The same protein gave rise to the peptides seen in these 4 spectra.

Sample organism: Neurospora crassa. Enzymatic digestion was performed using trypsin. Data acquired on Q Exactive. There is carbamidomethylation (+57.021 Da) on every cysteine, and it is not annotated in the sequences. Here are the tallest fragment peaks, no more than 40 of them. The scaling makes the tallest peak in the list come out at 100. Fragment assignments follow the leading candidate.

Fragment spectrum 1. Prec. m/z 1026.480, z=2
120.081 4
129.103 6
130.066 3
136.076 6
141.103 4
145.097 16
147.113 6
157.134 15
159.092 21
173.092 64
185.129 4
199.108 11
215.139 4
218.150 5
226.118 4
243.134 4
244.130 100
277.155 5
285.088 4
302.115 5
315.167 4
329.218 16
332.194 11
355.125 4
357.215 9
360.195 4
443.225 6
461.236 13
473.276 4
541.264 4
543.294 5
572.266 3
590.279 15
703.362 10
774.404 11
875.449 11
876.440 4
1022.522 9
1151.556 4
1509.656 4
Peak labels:
ion	m/z
y1 +K	147.113
y2 +A	218.150
y3 +N	332.194
y4 +E	461.236
y5 +E	590.279
y6 +L	703.362
y7 +A	774.404
y8 +T	875.449
y9 +F	1022.522
y10 +E	1151.556
y13 +DEN	1509.656
b2 +TA	173.092
b3 +A	244.130
b4 +I	357.215
b5 +W	543.294
y1-H2O	129.103
y3-NH3	315.167
y4-H2O	443.225
y5-H2O	572.266
b3-H2O	226.118
a2	145.097
a4	329.218
int AI-CO	157.134
int AI	185.129
int LE-CO	215.139
int LE	243.134
int WD	302.115
imm F	120.081
imm W	159.092
Proposed peptides:
1) TAAIWDENEFTALEENAK (prob. 99%)

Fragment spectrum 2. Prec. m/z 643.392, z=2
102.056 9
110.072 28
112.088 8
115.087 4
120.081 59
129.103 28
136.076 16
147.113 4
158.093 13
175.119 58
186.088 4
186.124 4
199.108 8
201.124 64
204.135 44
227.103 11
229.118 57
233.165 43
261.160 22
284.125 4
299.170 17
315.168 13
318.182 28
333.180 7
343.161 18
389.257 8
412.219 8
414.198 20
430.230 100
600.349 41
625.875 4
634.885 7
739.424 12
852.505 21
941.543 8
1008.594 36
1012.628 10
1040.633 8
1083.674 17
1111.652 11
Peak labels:
ion	m/z
y1 +R	175.119
y6	600.349
b2 +FL	261.160
b3 +G	318.182
b9	941.543
b10 +V	1040.633
b11 +A	1111.652
y1-NH3	158.093
y7-NH3	739.424
y10-NH3	1008.594
b8-H2O	852.505
a2	233.165
a10	1012.628
a11	1083.674
precursor-NH3++	634.885
imm R-NH3	112.088
imm F	120.081
Proposed peptides:
1) FLGVLRPSAVAR (prob. 99%)

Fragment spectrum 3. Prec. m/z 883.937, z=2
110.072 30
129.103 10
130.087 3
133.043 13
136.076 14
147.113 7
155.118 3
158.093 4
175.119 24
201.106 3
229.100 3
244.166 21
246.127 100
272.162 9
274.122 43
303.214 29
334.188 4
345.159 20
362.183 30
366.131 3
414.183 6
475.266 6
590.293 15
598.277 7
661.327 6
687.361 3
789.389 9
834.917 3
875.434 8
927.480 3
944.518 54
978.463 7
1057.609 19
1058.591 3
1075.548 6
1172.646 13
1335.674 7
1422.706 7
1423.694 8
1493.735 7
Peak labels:
ion	m/z
y1 +R	175.119
y2 +K	303.214
y8	944.518
y9 +L	1057.609
y10 +D	1172.646
y11 +Y	1335.674
y12 +S	1422.706
y13 +A	1493.735
b2 +CI	274.122
b3 +A	345.159
y1-NH3	158.093
y8-NH3	927.480
b4-H2O	414.183
a1	133.043
a2	246.127
precursor-NH3++	875.434
int IAS	272.162
int SYD	366.131
imm Y	136.076
Proposed peptides:
1) CIASYDLPTSLQDKR (prob. 99%)

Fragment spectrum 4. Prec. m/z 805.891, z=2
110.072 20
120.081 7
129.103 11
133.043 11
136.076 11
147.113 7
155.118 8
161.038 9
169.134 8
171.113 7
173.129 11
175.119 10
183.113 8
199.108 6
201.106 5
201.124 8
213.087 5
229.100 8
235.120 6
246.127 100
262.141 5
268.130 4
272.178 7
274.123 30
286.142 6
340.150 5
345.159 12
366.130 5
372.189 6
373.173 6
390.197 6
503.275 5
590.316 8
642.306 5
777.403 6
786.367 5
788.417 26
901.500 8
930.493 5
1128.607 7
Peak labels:
ion	m/z
y1 +K	147.113
y2 +D	262.141
y3 +Q	390.197
y5 +SL	590.316
y7 +PT	788.417
y8 +L	901.500
b2 +CI	274.123
b3 +A	345.159
y1-H2O	129.103
y3-H2O	372.189
y3-NH3	373.173
a1	133.043
a2	246.127
int PT-CO	171.113
int SL-CO	173.129
int SL-H2O	183.113
int PT	199.108
int SL	201.124
int PTS-H2O	268.130
int PTS	286.142
int SYD	366.130
int PTSLQD	642.306
imm Y	136.076
Proposed peptides:
1) CIASYDLPTSLQDK (prob. 99%)

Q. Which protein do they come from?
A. Pentafunctional AROM polypeptide (aro-1, Q8X071).